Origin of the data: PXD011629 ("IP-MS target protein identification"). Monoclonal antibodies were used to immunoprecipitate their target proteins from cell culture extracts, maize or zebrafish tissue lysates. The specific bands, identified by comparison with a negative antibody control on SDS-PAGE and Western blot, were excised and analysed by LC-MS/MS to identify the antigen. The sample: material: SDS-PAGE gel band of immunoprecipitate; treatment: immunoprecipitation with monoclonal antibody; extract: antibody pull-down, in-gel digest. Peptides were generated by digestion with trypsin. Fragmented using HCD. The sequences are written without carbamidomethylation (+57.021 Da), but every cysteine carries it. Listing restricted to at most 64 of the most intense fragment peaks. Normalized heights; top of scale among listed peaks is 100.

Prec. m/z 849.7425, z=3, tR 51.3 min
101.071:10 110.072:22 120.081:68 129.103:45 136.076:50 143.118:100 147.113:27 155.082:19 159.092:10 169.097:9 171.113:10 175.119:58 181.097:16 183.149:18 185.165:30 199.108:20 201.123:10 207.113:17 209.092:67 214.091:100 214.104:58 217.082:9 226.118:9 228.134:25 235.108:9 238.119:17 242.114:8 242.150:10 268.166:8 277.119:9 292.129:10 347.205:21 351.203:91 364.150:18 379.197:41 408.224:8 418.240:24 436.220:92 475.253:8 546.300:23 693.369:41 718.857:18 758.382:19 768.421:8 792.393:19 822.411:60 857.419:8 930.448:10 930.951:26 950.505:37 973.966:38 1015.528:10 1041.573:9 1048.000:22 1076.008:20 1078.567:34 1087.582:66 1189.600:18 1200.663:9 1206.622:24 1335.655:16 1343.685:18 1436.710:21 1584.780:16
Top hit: EPGLGFSFEFTEQQKEFQATAR
How sure: confident, 99%
Modified residues: none
Explained intensity: 57%
Order not shown by the fragments: E1-L4, G5-F6, F8-E9, T20-A21
Assignments: y1 +R 175.119, y3 +TA 347.205, y4 +A 418.240, y5 +Q 546.300, y6 +F 693.369, y7 +E 822.411, y8 +K 950.505, y9 +Q 1078.567, y10 +Q 1206.622, y11 +E 1335.655, y12 +T 1436.710, y12(2+) 718.857, y13(2+) +F 792.393, y15(2+) +FE 930.448, y16(2+) +S 973.966, y18(2+) +GF 1076.008, y10-17 1189.600, b2-18 209.092, b4-18 379.197, b5-18 436.220, a2 199.108, int(GL-28) 143.118, int(PG) 155.082, int(GL) 171.113, int(FS-28) 207.113, int(GLG) 228.134, int(FS) 235.108, int(PGL) 268.166, int(FE) 277.119, int(GFS) 292.129, int(SFE) 364.150, imm Q 101.071, imm F 120.081